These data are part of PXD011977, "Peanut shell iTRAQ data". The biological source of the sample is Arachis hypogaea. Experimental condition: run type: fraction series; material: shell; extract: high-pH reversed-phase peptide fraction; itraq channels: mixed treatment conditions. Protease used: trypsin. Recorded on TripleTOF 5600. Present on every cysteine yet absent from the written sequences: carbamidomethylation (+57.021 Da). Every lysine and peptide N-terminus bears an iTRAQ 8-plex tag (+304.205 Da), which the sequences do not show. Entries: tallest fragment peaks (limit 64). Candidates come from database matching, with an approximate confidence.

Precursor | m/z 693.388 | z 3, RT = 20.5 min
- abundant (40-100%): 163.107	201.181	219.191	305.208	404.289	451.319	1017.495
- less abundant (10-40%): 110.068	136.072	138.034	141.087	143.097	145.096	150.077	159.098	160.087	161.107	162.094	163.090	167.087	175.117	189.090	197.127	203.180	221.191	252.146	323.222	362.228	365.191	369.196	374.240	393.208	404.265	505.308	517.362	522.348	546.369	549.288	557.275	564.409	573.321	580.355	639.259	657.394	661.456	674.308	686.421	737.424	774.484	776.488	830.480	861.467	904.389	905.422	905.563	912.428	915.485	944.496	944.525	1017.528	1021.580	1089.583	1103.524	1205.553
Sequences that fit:
1. GPNLSGNISGTDPLK - secure, 99%
Modified residues: only the fixed ones; Molecular formula: C76[13C]14H152N24[15N]2O29; Monoisotopic mass: 2077.1629 Da; Intensity explained: 17%; Bonds covered: 10 of 14; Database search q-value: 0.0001; Neutral mass: 2077.142 Da; Residues the ladder does not order: P2-N3, S5-G6, S9-T11
Assigned peaks: b1 362.228, y1 451.319, y2 564.409, b3 573.321, y3 661.456, b4 686.421, y4 776.488, b6 830.480, b7 944.496, y7 1021.580